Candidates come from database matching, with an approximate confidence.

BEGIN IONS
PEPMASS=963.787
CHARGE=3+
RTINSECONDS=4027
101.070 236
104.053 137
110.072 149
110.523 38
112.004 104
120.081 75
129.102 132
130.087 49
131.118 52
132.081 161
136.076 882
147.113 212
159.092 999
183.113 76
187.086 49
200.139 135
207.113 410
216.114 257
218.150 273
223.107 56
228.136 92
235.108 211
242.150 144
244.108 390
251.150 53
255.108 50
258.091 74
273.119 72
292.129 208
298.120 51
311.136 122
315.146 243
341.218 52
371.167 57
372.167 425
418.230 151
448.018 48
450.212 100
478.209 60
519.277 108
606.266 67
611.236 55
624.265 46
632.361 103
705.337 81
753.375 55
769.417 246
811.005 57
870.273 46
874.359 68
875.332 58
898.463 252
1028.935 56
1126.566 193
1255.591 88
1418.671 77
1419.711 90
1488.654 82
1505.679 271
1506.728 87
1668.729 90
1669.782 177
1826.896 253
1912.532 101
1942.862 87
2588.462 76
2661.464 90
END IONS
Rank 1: AYGWQVLQGSMYSYEDIEHLTAEAK - confident
Mods: none
Elemental formula: C130H189N31O42S
Intensity explained: 71%
Backbone bonds with an ion: 14 of 24
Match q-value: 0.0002
From protein: Transketolase (tkt, S6A4J8)
Protein positions: 241-265
Fragment assignments: imm Q 101.070 | imm M 104.053 | imm H 110.072 | y1-H2O 129.102 | y1-NH3 130.087 | imm Y 136.076 | y1 147.113 | imm W 159.092 | y2-H2O 200.139 | a2 207.113 | int GW-CO 216.114 | y2 218.150 | int QV 228.136 | b2 235.108 | int LQ 242.150 | int GW 244.108 | int HL 251.150 | int QGS-H2O 255.108 | int QGS 273.119 | b3 292.129 | int WQ 315.146 | int QVL 341.218 | int GWQ 372.167 | y4 418.230 | a4 450.212 | b4 478.209 | y5 519.277 | b5 606.266 | y6 632.361 | b6 705.337 | y7 769.417 | y8 898.463 | y10 1126.566 | y12 1418.671

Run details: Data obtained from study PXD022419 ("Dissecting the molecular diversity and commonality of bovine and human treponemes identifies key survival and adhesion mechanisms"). Proteins were cut into peptides with trypsin. The mass spectrometer was Q Exactive.